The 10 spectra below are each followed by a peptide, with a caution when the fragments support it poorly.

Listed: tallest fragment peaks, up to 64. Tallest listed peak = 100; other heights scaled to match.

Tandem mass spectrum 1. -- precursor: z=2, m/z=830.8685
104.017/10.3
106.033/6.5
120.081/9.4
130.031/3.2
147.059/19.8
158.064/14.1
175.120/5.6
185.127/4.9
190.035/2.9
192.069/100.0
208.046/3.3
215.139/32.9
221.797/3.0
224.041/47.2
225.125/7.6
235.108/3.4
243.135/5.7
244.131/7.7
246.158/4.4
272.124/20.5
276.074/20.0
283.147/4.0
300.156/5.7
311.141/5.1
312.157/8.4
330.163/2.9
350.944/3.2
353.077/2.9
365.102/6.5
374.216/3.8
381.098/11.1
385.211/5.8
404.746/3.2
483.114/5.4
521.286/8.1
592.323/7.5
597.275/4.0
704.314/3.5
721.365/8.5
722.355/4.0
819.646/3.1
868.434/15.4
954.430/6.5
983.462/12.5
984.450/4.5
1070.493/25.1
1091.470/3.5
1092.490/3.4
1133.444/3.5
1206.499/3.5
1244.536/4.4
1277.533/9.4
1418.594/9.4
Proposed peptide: EISSC[+71.0371]SN[+0.9840]FEAFQAR
How sure: 90%
Observed mass: 1659.722 Da
Labelled peaks: {"immonium F": 120.081, "y1": 175.120, "a2": 215.139, "b2-H2O": 225.125, "b2": 243.135, "y2": 246.158, "b3-H2O": 312.157, "b3": 330.163, "y3": 374.216, "y4": 521.286, "y5": 592.323, "y6": 721.365, "y7": 868.434, "y8": 983.462, "y9": 1070.493, "y10": 1244.536, "y12": 1418.594}

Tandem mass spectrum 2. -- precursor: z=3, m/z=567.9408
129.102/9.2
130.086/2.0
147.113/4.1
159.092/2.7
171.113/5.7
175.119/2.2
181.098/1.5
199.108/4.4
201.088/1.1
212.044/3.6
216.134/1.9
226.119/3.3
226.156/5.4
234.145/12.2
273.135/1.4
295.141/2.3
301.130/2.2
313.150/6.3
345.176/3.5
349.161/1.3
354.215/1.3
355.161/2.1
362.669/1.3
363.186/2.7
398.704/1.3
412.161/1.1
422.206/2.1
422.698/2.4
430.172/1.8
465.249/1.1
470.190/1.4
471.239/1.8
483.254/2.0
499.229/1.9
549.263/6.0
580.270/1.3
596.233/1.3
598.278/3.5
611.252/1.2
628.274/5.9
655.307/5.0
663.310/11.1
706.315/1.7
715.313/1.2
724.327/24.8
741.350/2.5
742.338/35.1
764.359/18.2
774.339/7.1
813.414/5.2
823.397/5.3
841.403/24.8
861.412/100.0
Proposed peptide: KPQEN(deam)GSVPTNWESK
How sure: 98%
PTMs: deamidation on N5 | Elemental formula: C73H112N20O27 | Precursor mass error: -0.0 ppm | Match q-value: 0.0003 | Observed mass: 1700.801 Da
Labelled peaks: {"y1-H2O": 129.102, "y1-NH3": 130.086, "y1": 147.113, "immonium W": 159.092, "internal PT-CO": 171.113, "internal PT-H2O": 181.098, "internal PT": 199.108, "y2-H2O": 216.134, "internal PQ": 226.119, "b2": 226.156, "y2": 234.145, "internal NW-CO": 273.135, "internal PTN-H2O": 295.141, "internal NW": 301.130, "internal PTN": 313.150, "y3-H2O": 345.176, "b3": 354.215, "internal PQE": 355.161, "b7-H2O(2+)": 362.669, "y3": 363.186, "internal NWE-H2O": 412.161, "y7-H2O(2+)": 422.206, "y7-NH3(2+)": 422.698, "internal NWE": 430.172, "b4-H2O": 465.249, "internal PQEN(deam)": 470.190, "b4": 483.254, "internal PTNW": 499.229, "y4": 549.263, "b5-H2O": 580.270, "b5": 598.278, "internal PTNWE": 628.274, "b6": 655.307, "y5": 663.310, "b7-H2O": 724.327, "b7": 742.338, "y6": 764.359, "a8": 813.414, "b8-H2O": 823.397, "b8": 841.403, "y7": 861.412}

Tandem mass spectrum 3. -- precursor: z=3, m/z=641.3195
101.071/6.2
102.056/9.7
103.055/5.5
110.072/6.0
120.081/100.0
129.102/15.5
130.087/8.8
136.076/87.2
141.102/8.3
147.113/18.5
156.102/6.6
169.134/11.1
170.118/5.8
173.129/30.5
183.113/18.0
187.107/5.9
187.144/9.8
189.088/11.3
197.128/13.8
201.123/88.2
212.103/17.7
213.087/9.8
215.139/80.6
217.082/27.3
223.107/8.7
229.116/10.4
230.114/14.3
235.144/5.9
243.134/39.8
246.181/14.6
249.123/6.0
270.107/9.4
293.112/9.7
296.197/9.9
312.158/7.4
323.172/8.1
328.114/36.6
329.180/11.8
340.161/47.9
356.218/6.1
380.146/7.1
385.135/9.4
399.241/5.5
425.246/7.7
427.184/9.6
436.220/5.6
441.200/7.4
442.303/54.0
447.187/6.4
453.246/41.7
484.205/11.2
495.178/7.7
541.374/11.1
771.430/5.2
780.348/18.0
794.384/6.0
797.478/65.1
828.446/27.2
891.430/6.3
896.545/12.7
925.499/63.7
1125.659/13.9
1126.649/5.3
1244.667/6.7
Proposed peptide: not identified
Observed mass: 1920.937 Da

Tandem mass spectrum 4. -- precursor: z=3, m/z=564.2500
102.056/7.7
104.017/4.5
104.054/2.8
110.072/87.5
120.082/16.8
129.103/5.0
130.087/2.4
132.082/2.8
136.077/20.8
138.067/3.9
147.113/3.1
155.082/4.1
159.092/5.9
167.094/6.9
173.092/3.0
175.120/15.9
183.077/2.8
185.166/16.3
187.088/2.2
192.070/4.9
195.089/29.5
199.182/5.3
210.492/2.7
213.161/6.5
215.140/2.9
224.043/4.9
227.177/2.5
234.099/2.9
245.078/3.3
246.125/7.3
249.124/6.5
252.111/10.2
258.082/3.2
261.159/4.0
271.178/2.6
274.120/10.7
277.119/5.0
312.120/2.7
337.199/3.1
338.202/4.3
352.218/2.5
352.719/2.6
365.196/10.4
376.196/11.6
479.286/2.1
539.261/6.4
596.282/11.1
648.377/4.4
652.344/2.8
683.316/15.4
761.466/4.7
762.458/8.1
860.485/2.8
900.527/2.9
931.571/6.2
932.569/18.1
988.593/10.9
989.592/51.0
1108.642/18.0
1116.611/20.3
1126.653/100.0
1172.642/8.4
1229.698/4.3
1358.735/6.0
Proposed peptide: VISWYDN(deam)ESGYSNR
How sure: 80%
Observed mass: 1689.728 Da
Labelled peaks: {"immonium E": 102.056, "immonium Y": 136.077, "immonium W": 159.092, "y1": 175.120, "a2": 185.166, "b2": 213.161, "y3": 376.196, "y4": 539.261, "y5": 596.282, "y6": 683.316}

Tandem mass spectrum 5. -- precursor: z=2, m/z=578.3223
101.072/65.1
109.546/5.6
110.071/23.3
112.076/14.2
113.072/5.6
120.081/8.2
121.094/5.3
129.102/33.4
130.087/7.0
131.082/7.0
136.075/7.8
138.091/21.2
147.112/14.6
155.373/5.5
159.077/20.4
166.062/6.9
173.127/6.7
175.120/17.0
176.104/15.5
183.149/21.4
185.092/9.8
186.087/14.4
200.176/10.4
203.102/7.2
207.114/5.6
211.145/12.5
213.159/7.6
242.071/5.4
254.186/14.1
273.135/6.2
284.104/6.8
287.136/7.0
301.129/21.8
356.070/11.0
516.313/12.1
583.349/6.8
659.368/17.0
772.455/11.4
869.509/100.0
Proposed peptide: TGQPLE(me)VIER
How sure: 85%
PTMs: methylation on E6 | Elemental formula: C50H86N14O17 | Precursor mass error: +0.4 ppm | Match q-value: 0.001 | Observed mass: 1154.630 Da
Labelled peaks: {"immonium Q": 101.072, "a2": 131.082, "b2": 159.077, "y1": 175.120, "b3": 287.136, "y4": 516.313, "y5": 659.368, "y6": 772.455, "y7": 869.509}

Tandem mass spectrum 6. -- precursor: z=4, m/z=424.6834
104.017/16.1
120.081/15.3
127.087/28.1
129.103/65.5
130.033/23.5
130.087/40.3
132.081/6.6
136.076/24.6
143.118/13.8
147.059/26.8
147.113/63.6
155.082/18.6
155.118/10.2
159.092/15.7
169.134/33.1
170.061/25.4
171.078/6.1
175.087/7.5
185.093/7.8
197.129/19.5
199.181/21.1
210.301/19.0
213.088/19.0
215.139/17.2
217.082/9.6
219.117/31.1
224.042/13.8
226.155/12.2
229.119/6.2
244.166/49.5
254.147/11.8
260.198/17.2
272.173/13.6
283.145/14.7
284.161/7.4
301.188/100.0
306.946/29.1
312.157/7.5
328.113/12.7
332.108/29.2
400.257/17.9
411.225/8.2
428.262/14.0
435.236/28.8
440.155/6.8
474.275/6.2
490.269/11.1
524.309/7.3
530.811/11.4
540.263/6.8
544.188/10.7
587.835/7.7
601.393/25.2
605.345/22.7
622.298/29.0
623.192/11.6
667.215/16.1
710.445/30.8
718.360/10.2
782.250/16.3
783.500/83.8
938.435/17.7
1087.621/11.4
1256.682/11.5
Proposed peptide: TDDPDVDPVGSC(pam)VGPK with an aluminium ion in place of three protons (+23.958 Da) (unlocalised)
How sure: 40%
Observed mass: 1694.704 Da
Labelled peaks: {"y1-H2O": 129.103, "y1-NH3": 130.087, "y1": 147.113, "b2": 217.082, "y2-H2O": 226.155, "y2": 244.166, "y3-NH3": 284.161, "y3": 301.188, "internal VDP": 312.157, "internal DDP": 328.113, "b3": 332.108, "y4": 400.257, "internal VDPV": 411.225, "b6": 667.215, "y7": 718.360, "b7": 782.250}

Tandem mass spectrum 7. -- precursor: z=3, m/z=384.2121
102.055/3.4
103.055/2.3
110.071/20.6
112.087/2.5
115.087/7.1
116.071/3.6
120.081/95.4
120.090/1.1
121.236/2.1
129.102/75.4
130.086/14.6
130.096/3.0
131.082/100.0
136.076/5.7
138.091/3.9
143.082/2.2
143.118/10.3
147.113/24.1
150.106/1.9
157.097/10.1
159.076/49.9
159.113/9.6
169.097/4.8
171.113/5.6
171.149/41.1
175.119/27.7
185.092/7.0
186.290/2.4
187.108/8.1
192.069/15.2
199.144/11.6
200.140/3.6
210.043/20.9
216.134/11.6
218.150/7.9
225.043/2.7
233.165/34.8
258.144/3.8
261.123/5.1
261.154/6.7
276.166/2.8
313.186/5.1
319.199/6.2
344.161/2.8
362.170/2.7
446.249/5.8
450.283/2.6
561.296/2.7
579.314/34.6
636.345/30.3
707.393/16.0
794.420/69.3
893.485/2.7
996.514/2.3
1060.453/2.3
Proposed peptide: none found
Observed mass: 1149.614 Da

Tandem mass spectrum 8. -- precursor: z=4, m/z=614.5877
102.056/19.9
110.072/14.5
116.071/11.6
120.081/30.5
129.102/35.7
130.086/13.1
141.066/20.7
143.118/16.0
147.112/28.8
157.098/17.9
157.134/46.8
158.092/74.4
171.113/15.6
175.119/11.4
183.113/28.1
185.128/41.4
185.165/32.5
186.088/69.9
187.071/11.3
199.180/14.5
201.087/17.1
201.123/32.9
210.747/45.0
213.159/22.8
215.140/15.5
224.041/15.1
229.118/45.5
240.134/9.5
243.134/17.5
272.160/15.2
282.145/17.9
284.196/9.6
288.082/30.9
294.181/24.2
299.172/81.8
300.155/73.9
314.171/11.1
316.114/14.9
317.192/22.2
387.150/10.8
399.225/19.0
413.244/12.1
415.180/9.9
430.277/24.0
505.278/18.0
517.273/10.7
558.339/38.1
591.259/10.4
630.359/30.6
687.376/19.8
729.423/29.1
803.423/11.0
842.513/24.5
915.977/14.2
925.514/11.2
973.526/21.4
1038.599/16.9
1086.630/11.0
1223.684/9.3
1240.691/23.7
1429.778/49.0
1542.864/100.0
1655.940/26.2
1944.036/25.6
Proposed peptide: IDAIVISTQHHPEITLEQIQR(me)
How sure: 50%
Observed mass: 2454.322 Da
Labelled peaks: {"immonium E": 102.056, "immonium H": 110.072, "a2": 201.123, "b2": 229.118, "a3": 272.160, "b3-H2O": 282.145, "internal AIV": 284.196, "b3": 300.155, "y2": 317.192, "internal DAIV": 399.225, "b4": 413.244, "y3": 430.277, "y4": 558.339, "y5": 687.376, "y15(2+)": 915.977, "y10": 1240.691, "y16": 1944.036}

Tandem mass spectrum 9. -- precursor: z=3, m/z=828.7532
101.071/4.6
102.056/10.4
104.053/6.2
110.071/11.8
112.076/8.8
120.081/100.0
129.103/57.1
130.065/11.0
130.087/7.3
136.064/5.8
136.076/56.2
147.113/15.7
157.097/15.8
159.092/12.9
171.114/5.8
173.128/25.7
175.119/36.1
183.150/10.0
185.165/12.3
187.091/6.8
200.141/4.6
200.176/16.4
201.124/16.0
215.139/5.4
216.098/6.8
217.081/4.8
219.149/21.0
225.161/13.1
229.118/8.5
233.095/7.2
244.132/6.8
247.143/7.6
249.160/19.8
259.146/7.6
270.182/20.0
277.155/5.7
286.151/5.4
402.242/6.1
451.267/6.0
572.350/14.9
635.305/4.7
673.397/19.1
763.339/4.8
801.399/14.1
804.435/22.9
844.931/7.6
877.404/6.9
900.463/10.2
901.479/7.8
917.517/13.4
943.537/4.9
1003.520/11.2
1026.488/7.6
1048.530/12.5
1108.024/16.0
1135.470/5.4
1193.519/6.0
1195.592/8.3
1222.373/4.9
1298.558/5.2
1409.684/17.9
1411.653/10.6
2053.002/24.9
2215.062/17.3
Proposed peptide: unassigned
Observed mass: 2483.238 Da

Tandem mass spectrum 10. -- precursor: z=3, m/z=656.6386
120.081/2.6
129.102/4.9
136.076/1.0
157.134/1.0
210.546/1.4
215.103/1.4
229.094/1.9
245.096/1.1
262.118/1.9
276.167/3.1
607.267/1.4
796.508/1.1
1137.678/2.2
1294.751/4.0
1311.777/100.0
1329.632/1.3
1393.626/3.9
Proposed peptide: VDFNVPM(ox)KDGE(me)VTDDTR
How sure: 20%
Other candidates: VDFNVPM(ox)KD(me)GEVTDDTR [15%]
The peaks do not settle the modification site.
Observed mass: 1966.894 Da
Labelled peaks, assuming the first: {"immonium F": 120.081, "b2": 215.103, "y2": 276.167, "y5": 607.267, "y12-CH4SO": 1329.632, "y12": 1393.626}

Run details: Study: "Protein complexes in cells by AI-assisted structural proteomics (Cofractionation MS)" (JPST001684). Sample origin: Bacillus subtilis subsp. subtilis str. 168. Protease used: trypsin. Spectrometer: Q Exactive.